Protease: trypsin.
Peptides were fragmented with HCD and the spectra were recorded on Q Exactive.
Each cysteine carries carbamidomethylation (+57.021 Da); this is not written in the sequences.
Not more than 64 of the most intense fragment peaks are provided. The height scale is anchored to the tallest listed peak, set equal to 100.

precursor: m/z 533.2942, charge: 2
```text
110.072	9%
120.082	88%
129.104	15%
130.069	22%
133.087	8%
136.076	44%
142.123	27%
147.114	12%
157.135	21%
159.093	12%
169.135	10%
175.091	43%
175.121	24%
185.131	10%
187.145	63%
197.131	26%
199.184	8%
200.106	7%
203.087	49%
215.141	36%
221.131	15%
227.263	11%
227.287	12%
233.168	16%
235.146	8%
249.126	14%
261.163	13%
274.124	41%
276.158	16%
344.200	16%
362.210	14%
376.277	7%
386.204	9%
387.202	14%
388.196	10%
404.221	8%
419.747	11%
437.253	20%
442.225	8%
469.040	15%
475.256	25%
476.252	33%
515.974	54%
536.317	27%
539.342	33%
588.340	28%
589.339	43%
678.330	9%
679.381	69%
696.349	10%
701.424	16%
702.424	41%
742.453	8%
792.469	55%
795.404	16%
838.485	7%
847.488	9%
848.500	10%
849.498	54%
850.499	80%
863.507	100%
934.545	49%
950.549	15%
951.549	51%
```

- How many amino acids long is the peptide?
  It contains 9 residues.

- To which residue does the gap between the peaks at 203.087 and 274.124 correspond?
  The interval measures 71.037 and matches alanine (A), residue mass 71.037.

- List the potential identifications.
  MAALE[Methyl]VYVR 0.90

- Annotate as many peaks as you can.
  136.076 imm. Y | 175.091 a2 | 175.121 y1 | 203.087 b2 | 274.124 b3 | 362.210 internal VYV | 437.253 y3 | 536.317 y4 | 679.381 y5 | 792.469 y6 | 863.507 y7 | 934.545 y8

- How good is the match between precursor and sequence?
  The deviation from the calculated m/z of 533.2917 is +4.7 ppm.

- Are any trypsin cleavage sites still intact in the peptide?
  No site was missed.

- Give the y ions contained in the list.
  y1, y3, y4, y5, y6, y7 and y8.

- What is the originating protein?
  Acetyl-CoA carboxylase 1 (ACACA, Q13085), residues 1147 to 1155.